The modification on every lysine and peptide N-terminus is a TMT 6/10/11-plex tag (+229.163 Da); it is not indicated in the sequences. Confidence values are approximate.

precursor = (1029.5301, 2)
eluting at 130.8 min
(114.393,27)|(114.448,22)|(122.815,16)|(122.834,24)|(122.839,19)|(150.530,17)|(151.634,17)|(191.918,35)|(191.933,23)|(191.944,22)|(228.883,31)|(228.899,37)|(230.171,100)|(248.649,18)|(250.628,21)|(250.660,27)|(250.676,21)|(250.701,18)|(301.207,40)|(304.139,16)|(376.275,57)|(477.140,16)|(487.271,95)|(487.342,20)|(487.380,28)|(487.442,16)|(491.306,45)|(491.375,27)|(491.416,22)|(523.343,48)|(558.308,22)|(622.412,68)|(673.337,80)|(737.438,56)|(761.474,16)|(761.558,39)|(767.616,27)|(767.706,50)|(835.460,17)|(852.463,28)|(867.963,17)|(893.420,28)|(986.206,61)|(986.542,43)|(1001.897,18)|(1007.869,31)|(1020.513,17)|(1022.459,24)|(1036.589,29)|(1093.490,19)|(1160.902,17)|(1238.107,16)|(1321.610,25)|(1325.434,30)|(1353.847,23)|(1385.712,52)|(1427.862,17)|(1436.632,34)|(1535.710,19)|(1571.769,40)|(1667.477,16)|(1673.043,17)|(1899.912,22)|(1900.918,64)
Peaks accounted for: y1 = 376.275; y2 = 523.343; y3 = 622.412; y4 = 737.438; y5 = 852.463; y7 = 1036.589; y10 = 1385.712; y12 = 1571.769; b1 = 301.207; b3 = 487.271; b4 = 558.308; b5 = 673.337; b7 = 893.420; b8 = 1022.459; b9 = 1093.490; b11 = 1321.610; b12 = 1436.632; b13 = 1535.710; parent-H2O++ = 1020.513; tag ion = 230.171
Proposed sequence: AADAN(deam)GYEALDDVFK (prob. 99%)
Modifications: deamidation on N5
Calculated monoisotopic mass: 2057.0359 Da
Precursor mass error: +4.7 ppm
Share of listed intensity explained: 44%
Bonds covered: 12 of 14
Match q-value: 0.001
Protein: Large ribosomal subunit protein uL10 (rplJ, A0A0E3CQD1)
Species: Lacticaseibacillus rhamnosus
Order not fixed by the main ion series: A2-D3, G6-Y7

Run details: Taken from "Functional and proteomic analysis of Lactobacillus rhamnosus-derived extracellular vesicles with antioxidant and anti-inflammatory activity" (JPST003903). Species sampled: Lacticaseibacillus rhamnosus. Recorded for this sample: strain: BS-Pro-8 (KCTC 15876BP); material: bacterial vesicles (extracellular vesicles and cell-derived vesicles, pooled); method: TMT 6-plex, nano-LC C18, Orbitrap Exploris 480; tmt channels: extracellular vesicles and cell-derived vesicles. Proteolysis was carried out with trypsin. Precursors were fragmented using HCD.